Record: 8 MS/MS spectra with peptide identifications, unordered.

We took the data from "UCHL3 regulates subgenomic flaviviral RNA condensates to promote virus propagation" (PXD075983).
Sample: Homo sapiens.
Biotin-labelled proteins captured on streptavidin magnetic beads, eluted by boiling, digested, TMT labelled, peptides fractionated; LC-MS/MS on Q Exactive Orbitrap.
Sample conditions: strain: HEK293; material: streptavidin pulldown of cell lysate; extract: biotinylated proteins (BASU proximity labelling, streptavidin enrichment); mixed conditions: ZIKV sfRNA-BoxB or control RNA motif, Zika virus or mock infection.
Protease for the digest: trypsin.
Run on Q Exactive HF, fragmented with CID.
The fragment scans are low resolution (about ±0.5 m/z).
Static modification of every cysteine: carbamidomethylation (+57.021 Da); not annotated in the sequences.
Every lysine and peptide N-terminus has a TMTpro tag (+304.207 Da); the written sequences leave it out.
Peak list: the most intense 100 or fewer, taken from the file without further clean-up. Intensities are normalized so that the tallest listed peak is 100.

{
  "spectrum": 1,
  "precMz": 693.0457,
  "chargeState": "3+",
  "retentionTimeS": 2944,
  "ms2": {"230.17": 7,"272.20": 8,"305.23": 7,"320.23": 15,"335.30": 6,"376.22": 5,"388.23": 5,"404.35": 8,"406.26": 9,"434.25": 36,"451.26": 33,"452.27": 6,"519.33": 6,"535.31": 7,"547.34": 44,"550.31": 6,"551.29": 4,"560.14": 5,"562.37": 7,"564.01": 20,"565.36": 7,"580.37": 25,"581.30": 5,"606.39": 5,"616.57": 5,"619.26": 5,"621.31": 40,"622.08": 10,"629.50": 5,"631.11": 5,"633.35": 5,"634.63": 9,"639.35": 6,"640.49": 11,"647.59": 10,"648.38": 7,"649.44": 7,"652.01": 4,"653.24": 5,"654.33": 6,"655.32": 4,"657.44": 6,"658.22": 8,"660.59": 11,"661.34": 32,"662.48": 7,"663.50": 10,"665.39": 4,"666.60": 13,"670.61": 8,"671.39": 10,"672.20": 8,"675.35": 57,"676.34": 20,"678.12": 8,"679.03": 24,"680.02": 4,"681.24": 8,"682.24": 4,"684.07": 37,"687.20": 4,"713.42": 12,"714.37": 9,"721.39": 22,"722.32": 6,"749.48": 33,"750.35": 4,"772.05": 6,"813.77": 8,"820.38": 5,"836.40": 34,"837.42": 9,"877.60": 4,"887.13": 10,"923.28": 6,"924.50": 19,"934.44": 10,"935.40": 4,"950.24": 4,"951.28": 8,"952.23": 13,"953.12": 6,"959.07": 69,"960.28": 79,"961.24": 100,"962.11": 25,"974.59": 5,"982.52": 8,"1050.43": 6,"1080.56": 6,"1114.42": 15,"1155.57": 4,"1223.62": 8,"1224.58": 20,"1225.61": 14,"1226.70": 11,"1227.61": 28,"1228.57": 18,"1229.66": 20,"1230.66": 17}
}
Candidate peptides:
  TEADDKNDEK, very strong, 99%
Ion assignments: 451.26 [y1], 580.37 [y2], 621.31 [y5^2], 679.03 [y6^2], 772.05 [y8^2], 406.26 [b1], 535.31 [b2], 606.39 [b3], 721.39 [b4], 749.48 [b8^2], 813.77 [b9^2], 434.25 [y1-NH3], 562.37 [y2-H2O], 836.40 [b5 or y9^2], 452.27 [y1 M+1], 581.30 [y2 M+1], 722.32 [b4 M+1]

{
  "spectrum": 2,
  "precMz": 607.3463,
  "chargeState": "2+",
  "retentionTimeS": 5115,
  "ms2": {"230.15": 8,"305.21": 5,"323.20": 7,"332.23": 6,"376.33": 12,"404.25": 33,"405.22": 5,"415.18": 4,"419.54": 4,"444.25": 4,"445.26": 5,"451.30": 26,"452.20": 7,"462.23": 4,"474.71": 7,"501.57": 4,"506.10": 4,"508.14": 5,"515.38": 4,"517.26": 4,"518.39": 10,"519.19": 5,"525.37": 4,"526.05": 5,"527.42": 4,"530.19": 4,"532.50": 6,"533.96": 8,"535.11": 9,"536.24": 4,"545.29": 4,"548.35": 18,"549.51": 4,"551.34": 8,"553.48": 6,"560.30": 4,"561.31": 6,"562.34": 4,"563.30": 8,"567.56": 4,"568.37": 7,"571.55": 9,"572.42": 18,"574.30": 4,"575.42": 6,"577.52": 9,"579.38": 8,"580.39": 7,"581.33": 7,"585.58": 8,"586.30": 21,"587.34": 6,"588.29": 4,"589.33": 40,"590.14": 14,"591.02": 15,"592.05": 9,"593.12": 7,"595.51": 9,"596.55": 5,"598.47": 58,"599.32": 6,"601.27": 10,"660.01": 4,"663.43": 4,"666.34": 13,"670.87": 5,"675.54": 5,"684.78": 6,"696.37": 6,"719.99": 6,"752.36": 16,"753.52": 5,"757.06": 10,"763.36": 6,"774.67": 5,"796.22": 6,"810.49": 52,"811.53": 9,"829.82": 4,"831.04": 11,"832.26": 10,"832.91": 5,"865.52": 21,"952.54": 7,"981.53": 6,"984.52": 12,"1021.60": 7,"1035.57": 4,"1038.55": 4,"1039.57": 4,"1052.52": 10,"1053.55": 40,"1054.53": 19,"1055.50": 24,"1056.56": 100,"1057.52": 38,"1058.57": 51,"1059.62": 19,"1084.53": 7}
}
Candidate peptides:
  VNSFLSSR, very strong, 99%
Ion assignments: 462.23 [y4], 696.37 [y6], 810.49 [y7], 404.25 [b1], 518.39 [b2], 752.36 [b4], 865.52 [b5], 952.54 [b6], 1039.57 [b7], 444.25 [y4-H2O], 445.26 [y4-NH3], 1021.60 [b7-H2O], 376.33 [a1], 577.52 [a3], 598.47 [precursor-H2O^2], 405.22 [b1 M+1], 753.52 [b4 M+1], 811.53 [y7 M+1]

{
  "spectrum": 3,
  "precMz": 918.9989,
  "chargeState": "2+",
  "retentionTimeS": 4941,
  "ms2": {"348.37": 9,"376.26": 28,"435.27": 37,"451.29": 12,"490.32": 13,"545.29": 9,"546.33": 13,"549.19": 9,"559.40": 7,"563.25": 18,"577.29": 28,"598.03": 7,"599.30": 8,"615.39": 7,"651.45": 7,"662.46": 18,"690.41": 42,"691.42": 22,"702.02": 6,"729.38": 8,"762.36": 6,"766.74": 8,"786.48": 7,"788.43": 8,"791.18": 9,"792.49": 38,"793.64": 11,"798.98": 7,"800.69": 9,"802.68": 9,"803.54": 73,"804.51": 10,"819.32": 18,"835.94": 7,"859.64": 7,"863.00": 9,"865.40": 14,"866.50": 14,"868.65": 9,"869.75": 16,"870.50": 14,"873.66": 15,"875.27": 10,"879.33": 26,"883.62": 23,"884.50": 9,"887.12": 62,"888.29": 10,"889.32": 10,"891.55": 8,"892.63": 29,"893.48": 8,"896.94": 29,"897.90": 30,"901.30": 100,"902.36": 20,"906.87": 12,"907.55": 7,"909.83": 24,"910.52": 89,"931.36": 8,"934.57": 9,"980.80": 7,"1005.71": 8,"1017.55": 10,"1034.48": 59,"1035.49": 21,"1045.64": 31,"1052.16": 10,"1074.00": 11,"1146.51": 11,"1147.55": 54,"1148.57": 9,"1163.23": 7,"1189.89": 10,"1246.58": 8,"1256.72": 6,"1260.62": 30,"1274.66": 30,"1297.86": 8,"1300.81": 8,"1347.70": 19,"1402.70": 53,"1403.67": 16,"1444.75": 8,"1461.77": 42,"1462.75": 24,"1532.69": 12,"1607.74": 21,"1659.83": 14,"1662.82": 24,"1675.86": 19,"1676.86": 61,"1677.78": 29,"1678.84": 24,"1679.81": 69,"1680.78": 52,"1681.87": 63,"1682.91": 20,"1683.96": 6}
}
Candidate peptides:
  ANSLLNQTQQPYR, very strong, 99%
Ion assignments: 435.27 [y3], 563.25 [y4], 792.49 [y6], 1034.48 [y8], 1147.55 [y9], 1260.62 [y10], 1347.70 [y11], 1461.77 [y12], 376.26 [b1], 490.32 [b2], 577.29 [b3], 690.41 [b4], 803.54 [b5], 1045.64 [b7], 1146.51 [b8], 1274.66 [b9], 1402.70 [b10], 1662.82 [b12], 545.29 [y4-H2O], 546.33 [y4-NH3], 1444.75 [y12-NH3], 559.40 [b3-H2O], 786.48 [b5-NH3], 1256.72 [b9-H2O], 348.37 [a1], 662.46 [a4], 1017.55 [a7 or y8-NH3], 793.64 [y6 M+1], 804.51 [b5 M+1], 1035.49 [y8 M+1], 1148.57 [y9 M+1], 1403.67 [b10 M+1], 1462.75 [y12 M+1]

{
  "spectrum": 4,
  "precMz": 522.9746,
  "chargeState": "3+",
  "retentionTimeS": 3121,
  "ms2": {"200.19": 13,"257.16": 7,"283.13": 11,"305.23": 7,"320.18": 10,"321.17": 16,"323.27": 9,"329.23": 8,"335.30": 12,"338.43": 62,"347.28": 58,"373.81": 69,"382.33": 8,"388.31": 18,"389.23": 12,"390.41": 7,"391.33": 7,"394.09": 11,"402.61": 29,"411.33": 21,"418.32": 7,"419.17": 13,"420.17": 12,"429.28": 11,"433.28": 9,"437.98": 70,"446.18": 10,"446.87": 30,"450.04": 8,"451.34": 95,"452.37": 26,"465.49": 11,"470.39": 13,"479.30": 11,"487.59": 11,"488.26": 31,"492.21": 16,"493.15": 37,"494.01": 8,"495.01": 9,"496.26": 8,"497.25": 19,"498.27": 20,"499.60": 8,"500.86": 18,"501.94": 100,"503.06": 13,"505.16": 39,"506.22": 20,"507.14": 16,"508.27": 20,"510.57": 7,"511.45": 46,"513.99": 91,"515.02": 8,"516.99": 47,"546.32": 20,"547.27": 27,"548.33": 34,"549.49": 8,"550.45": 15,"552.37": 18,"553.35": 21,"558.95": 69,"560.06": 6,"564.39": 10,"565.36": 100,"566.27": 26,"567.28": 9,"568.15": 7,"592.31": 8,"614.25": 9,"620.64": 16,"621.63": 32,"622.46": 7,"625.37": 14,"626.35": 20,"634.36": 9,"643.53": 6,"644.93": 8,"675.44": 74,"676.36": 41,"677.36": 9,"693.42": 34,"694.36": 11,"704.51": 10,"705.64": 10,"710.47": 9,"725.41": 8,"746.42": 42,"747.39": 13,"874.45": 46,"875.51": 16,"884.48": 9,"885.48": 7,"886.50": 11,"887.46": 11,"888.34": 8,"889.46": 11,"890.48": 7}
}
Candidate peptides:
  QIEAQQNK, very strong, 99%
Ion assignments: 451.34 [y1], 565.36 [y2], 693.42 [y3], 347.28 [y3^2], 411.33 [y4^2], 446.87 [y5^2], 511.45 [y6^2], 433.28 [b1], 546.32 [b2], 675.44 [b3], 746.42 [b4], 373.81 [b4^2], 874.45 [b5], 437.98 [b5^2], 501.94 [b6^2], 558.95 [b7^2], 516.99 [precursor-H2O^3], 452.37 [y1 M+1], 566.27 [y2 M+1], 676.36 [b3 M+1], 694.36 [y3 M+1], 747.39 [b4 M+1], 875.51 [b5 M+1]

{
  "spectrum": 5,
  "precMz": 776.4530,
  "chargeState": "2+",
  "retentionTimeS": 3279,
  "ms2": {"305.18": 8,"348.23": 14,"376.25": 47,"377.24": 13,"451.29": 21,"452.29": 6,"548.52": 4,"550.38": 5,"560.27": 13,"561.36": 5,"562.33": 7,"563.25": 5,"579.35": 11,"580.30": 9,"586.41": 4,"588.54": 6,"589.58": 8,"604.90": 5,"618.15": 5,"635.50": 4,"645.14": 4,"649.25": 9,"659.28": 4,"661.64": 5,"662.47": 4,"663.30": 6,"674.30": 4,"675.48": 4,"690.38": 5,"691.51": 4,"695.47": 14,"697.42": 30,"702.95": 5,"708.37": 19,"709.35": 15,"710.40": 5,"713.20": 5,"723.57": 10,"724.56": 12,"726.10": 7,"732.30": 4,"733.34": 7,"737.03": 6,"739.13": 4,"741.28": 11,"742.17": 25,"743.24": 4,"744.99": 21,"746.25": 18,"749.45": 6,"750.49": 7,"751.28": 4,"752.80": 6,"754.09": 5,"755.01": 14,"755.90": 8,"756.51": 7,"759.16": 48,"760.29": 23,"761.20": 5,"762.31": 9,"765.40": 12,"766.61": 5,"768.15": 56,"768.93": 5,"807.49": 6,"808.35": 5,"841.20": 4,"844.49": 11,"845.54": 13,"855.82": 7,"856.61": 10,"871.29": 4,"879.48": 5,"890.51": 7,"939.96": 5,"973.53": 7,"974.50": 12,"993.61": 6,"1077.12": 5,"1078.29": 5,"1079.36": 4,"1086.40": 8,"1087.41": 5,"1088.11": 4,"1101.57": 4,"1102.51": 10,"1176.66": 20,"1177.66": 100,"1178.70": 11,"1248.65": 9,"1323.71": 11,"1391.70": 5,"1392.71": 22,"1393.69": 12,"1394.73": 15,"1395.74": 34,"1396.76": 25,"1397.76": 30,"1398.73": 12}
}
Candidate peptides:
  APSGGAVEQK, very strong, 99%
Ion assignments: 451.29 [y1], 579.35 [y2], 708.37 [y3], 807.49 [y4], 1176.66 [y9], 376.25 [b1], 560.27 [b3], 674.30 [b5], 844.49 [b7], 973.53 [b8], 1101.57 [b9], 562.33 [y2-NH3], 690.38 [y3-H2O], 974.50 [y7-H2O], 348.23 [a1], 377.24 [b1 M+1], 452.29 [y1 M+1]

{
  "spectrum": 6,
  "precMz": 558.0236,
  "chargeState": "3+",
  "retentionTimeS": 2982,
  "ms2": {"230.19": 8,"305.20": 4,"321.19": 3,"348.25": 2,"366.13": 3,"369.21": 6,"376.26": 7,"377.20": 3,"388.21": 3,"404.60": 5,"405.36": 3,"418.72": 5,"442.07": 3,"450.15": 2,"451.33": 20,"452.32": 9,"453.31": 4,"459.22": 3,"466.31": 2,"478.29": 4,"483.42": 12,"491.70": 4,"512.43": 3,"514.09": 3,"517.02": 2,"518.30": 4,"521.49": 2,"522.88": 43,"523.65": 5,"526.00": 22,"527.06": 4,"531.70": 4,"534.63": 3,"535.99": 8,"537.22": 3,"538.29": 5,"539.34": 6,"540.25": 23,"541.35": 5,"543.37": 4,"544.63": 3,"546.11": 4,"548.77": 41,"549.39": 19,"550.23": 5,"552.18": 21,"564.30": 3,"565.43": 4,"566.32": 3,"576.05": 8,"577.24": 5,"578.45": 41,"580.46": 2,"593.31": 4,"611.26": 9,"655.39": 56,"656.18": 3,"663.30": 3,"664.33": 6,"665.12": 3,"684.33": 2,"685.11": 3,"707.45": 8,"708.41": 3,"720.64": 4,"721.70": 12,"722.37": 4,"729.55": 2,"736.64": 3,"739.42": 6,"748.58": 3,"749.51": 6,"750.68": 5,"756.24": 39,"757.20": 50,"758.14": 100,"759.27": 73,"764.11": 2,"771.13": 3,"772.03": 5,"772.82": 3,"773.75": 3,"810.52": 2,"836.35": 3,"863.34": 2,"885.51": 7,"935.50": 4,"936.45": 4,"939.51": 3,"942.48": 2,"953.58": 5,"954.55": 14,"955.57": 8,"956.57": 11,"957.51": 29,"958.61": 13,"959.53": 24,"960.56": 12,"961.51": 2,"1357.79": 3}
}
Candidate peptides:
  KVENAAK, strong, 90%
Ion assignments: 451.33 [y1], 593.31 [y3], 707.45 [y4], 935.50 [y6], 483.42 [b3^2], 540.25 [b4^2], 576.05 [b5^2], 611.26 [b6^2], 552.18 [precursor-H2O^3], 452.32 [y1 M+1], 708.41 [y4 M+1]

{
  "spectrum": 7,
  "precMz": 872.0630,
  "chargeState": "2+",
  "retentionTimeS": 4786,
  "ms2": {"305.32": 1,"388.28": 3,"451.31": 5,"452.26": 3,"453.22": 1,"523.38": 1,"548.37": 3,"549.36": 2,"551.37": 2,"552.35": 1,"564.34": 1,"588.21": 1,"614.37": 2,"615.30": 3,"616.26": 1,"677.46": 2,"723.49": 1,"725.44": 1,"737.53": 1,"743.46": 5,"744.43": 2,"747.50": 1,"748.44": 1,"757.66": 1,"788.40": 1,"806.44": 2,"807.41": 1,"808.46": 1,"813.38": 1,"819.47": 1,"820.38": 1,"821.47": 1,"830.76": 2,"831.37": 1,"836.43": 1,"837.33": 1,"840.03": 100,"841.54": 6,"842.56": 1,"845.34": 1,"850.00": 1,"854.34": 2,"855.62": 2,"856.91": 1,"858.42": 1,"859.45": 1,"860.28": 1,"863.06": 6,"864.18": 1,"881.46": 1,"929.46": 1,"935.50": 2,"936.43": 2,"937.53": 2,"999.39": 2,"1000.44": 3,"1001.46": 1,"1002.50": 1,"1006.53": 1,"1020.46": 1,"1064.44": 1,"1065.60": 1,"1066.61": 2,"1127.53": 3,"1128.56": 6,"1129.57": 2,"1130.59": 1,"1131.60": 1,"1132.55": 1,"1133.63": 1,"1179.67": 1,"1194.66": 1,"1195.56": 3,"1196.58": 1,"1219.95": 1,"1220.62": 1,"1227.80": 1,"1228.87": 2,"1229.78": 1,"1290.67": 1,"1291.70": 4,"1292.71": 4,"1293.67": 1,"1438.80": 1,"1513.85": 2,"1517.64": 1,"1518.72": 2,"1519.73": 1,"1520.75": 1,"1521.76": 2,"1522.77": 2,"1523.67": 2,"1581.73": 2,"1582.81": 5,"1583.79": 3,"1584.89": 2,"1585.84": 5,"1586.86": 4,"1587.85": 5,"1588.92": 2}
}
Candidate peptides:
  KAEEILK, strong, 90%
Ion assignments: 451.31 [y1], 1066.61 [b4], 1292.71 [b6], 863.06 [precursor-H2O^2], 1293.67 [b6 M+1]

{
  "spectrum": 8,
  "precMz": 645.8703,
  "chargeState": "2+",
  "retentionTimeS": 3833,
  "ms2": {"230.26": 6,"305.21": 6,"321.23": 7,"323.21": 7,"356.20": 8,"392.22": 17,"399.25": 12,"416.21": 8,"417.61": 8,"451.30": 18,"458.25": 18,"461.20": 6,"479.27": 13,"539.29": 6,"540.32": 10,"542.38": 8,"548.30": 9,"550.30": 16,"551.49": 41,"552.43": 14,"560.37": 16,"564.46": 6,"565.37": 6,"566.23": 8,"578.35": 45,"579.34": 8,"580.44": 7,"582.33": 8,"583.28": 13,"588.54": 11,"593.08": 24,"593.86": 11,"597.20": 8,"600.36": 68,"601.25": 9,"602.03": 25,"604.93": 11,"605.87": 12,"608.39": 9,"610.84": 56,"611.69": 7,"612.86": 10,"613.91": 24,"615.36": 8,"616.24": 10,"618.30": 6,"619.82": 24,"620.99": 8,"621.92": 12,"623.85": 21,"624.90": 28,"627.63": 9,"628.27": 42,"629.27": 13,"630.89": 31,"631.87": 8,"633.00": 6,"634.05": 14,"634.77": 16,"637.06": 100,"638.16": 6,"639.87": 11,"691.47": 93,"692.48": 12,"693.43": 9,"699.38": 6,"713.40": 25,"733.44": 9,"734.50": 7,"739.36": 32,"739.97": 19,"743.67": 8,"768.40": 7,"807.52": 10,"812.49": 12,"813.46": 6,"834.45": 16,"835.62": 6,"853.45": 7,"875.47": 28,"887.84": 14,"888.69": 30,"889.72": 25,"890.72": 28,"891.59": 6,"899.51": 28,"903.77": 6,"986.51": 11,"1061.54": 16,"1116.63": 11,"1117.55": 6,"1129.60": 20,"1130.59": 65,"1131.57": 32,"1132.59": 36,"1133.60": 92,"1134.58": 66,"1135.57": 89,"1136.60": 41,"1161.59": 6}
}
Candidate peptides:
  SSVLPSPSGR, very strong, 99%
Ion assignments: 416.21 [y4], 600.36 [y6], 713.40 [y7], 812.49 [y8], 899.51 [y9], 392.22 [b1], 479.27 [b2], 578.35 [b3], 691.47 [b4], 875.47 [b6], 1116.63 [b9], 399.25 [y4-NH3], 582.33 [y6-H2O], 583.28 [y6-NH3], 461.20 [b2-H2O], 560.37 [b3-H2O], 451.30 [a2], 550.30 [a3], 637.06 [precursor-H2O^2], 579.34 [b3 M+1], 601.25 [y6 M+1], 692.48 [b4 M+1], 813.46 [y8 M+1], 1117.55 [b9 M+1]